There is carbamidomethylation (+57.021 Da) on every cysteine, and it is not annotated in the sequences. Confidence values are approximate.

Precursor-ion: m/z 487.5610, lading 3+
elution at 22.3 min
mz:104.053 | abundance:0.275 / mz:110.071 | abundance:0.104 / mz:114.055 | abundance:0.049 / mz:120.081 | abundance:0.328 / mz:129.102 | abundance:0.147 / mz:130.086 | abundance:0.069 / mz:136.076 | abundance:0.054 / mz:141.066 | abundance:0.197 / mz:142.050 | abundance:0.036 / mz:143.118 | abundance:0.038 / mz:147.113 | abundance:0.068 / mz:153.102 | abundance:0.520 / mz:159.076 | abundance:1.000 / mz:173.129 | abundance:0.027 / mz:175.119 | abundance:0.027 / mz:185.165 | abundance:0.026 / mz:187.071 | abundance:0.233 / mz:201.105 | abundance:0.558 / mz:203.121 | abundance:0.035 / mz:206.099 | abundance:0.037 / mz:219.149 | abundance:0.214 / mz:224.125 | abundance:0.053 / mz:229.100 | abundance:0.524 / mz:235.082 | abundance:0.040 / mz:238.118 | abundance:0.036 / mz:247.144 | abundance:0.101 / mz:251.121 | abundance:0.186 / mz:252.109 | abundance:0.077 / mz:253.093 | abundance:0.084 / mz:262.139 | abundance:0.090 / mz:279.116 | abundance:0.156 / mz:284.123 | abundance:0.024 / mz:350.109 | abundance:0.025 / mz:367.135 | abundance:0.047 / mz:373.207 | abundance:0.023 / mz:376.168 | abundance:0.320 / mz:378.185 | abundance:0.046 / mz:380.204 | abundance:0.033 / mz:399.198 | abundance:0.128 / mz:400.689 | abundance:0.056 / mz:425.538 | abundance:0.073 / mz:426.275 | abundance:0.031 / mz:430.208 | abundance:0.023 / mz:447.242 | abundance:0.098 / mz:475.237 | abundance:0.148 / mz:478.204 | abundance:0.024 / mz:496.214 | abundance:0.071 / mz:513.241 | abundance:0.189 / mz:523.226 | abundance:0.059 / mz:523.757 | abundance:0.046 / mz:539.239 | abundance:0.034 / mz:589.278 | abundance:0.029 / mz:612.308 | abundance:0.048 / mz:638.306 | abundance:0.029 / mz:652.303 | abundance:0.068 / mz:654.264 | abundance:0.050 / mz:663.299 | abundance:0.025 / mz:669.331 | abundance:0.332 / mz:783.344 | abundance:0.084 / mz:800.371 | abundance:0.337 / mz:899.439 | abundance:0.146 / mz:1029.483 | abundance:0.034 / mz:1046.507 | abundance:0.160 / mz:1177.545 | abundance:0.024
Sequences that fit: {"DAPMFVMGVNHDK": "confident"}
Calculated mass: 1459.6588 Da; Error: +1.6 ppm; Precursor neutral mass: 1459.661 Da
Assignments: a2 159.076 | internal-PM-28 201.105 | internal-PM 229.100 | y7 800.371 | y6 669.331 | imm. F 120.081 | internal-PMF 376.168 | imm. M 104.053 | b2 187.071 | internal-FV-28 219.149 | y4 513.241 | internal-MF-28 251.121 | y9 1046.507 | internal-MF 279.116 | internal-PMFV 475.237 | y1-18 129.102 | y8 899.439 | y3 399.198 | imm. H 110.071 | internal-FV 247.144 | y2 262.139 | internal-HD 253.093 | y7-17 783.344 | internal-NH 252.109 | y11(3+) 425.538 | y4-17 496.214 | y1-17 130.086 | y1 147.113 | y6-17 652.303 | y7(2+) 400.689 | y5 612.308 | internal-NHD 367.135 | internal-MFV 378.185 | y9(2+) 523.757 | y9-17 1029.483 | y10(2+) 589.278 | internal-PMFVMG 663.299 | y10 1177.545 | b3 284.123

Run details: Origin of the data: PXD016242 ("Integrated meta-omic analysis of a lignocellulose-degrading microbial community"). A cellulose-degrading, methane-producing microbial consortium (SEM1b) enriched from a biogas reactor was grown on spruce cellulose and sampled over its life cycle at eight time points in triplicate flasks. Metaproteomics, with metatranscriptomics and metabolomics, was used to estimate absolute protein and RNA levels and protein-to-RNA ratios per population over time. Digested with trypsin. Fragmentation: HCD; instrument: Q Exactive.